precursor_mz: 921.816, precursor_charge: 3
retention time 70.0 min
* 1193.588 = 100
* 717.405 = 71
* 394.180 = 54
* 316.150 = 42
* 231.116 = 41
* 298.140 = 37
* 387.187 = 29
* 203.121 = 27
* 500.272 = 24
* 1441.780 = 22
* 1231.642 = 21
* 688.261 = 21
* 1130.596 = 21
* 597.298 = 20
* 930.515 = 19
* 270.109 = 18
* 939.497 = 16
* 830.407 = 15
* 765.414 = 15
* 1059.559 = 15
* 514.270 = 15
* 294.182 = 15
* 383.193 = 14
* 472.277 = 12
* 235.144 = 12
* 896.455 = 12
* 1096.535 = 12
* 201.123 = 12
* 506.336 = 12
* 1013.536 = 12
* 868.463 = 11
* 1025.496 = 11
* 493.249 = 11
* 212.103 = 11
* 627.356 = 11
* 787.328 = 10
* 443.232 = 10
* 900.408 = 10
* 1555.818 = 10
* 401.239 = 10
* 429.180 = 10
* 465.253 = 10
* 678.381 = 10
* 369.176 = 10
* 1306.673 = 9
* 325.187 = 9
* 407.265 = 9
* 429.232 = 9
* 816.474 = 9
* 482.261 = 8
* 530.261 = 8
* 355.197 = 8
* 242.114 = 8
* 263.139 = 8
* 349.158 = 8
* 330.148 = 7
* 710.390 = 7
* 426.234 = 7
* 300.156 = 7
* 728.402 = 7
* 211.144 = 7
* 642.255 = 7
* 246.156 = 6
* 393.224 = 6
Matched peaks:
717.405	y6
394.180	b3
231.116	b2
203.121	a2
1441.780	y13
1231.642	y11
1130.596	y10
930.515	y8
270.109	internal-PGD
1059.559	y9
383.193	internal-PGDL
493.249	b4
1555.818	y14
465.253	a4
369.176	internal-VPGD
325.187	internal-NPL
816.474	y7
530.261	internal-PGDLF
426.234	internal-NPLT
246.156	y2
393.224	y3
Candidate sequences:
1) MVYVPGDLFSVNPLTAENVPNLFAR: confident
Modifications: none
Formula: C127H195N31O36S
Matched intensity: 39%
Bonds covered: 13 of 24
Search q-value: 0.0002
Protein's organism: Aliivibrio salmonicida
Probable co-eluting peptide: LSDLAPTMLALTGTAIPAEMSGDVLFK (3+), giving b2 201.123, y2 294.182, b3 316.150, y3 407.265, b4 429.232, b5 500.272, y4 506.336, y6 678.381, y7 765.414, y8 896.455, b10 1013.536, y9 1025.496, y10 1096.535, y11 1193.588, y12 1306.673

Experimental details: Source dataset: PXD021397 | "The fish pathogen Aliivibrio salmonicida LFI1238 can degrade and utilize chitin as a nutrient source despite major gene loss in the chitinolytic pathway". The sample material stems from Aliivibrio salmonicida LFI1238. Conditions of this sample: strain: LFI1238; medium: minimal medium with 1% beta-chitin as sole carbon source; time: mid-exponential phase. Enzyme used for proteolysis: trypsin. Which instrument and fragmentation? Q Exactive and HCD.